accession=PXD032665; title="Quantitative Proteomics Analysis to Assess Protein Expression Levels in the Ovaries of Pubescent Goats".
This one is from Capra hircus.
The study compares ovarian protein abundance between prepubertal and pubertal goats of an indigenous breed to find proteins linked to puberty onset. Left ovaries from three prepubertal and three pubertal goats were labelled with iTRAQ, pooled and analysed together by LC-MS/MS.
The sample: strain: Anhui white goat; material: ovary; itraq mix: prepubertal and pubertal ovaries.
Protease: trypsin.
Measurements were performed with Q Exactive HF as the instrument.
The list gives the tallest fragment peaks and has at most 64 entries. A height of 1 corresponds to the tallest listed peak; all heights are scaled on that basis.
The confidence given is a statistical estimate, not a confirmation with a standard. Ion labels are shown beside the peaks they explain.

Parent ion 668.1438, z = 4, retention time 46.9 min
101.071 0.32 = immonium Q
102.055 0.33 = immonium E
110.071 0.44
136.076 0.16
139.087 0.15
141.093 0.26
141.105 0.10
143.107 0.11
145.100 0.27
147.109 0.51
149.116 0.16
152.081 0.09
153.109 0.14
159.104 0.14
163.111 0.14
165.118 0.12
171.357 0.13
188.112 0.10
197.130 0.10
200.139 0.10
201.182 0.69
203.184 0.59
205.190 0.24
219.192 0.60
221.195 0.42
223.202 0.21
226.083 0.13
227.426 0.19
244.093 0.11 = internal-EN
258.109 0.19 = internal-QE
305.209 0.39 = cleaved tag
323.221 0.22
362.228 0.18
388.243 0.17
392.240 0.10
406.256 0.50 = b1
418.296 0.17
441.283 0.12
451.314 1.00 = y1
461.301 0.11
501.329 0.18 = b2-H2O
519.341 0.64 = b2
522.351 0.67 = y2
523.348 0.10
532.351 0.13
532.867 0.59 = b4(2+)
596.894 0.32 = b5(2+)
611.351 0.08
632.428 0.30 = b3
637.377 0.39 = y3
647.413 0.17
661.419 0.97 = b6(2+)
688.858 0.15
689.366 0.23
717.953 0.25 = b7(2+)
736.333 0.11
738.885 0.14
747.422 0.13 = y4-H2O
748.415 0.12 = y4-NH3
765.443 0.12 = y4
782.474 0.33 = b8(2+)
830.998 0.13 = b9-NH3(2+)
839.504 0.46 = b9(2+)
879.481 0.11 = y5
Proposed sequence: [iTRAQ8plex]-TILK[iTRAQ8plex]QEIENLNQDAK[iTRAQ8plex] (prob. 0.99)
Formula: C96[13C]21H201N30[15N]3O36; Calculated monoisotopic mass: 2668.5528 Da; Error: -2.5 ppm; Share of listed intensity explained: 50%; Source protein: Early endosome antigen 1 (EEA1, A0A452FJ03); Species: Capra hircus; Neutral mass: 2668.546 Da; Order taken from the database: none